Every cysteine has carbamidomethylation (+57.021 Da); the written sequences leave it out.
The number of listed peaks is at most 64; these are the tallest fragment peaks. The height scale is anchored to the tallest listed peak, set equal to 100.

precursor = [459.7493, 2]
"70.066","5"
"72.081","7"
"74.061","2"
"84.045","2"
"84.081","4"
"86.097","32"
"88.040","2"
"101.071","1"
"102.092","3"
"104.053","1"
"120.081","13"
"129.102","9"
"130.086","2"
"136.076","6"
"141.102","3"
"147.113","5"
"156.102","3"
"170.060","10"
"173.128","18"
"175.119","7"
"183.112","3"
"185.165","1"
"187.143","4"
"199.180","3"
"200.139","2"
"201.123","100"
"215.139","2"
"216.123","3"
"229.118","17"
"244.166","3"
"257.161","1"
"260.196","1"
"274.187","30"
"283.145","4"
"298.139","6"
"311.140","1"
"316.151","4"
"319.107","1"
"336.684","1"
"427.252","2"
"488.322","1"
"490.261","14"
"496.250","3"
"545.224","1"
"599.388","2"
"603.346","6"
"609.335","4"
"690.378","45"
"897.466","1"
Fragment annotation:
- 175.119: y1 +R
- 274.187: y2 +V
- 490.261: y4 +TD
- 603.346: y5 +I
- 690.378: y6 +S
- 229.118: b2 +DI
- 316.151: b3 +S
- 257.161: y2-NH3
- 336.684: y6-H2O++
- 298.139: b3-H2O
- 88.040: a1
- 201.123: a2
- 187.143: internal IT-CO
- 215.139: internal IT
- 72.081: imm V
- 74.061: imm T
- 86.097: imm L/I
Proposed sequence: DISITDVR (0.99)
Elemental formula: C38H67N11O15 | Monoisotopic mass: 917.4818 Da | Explained intensity: 69% | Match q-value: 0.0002 | Neutral mass: 917.484 Da | Stretches of unproven order: D1-I2, T5-D6

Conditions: Sample: Arabidopsis thaliana. The sample: strain: Col-0; material: root; treatment: biotin 150 µM, 1 h; extract: streptavidin pull-down of biotinylated proteins. Proteins were proteolysed with trypsin. Instrument: Q Exactive HF. These are deconvoluted peaks, so an ion of higher charge, the precursor included, can appear at its 1+ m/z.